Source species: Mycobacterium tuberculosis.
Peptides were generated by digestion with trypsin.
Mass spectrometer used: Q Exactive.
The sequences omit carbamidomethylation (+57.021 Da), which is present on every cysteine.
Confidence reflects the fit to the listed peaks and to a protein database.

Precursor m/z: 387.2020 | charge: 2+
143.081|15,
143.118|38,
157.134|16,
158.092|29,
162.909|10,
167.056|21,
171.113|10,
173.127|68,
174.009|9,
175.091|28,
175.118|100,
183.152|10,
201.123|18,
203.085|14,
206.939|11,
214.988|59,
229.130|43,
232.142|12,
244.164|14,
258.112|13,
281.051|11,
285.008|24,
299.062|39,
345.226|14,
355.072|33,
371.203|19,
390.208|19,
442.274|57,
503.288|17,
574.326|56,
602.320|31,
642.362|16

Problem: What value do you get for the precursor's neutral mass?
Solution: The m/z less the proton mass (1.00728), all multiplied by 2, is 772.389 Da.

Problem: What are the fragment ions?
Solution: y1-NH3 158.09 | a2 175.09 | y1 175.12 | b2 203.09 | y2 232.14 | y3 345.23 | y4 442.27 | y6 642.36

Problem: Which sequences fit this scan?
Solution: {"MAEPIGR": "99%"}

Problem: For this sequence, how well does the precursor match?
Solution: From the calculated m/z, 387.2024, an error of -0.9 ppm follows.

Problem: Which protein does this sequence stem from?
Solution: Uncharacterized protein Rv2627c (Rv2627c, P9WL67), residues 321 to 327.

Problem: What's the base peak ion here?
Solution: m/z 175.118 is due to y1, that is, the last residue (R), charge 1+.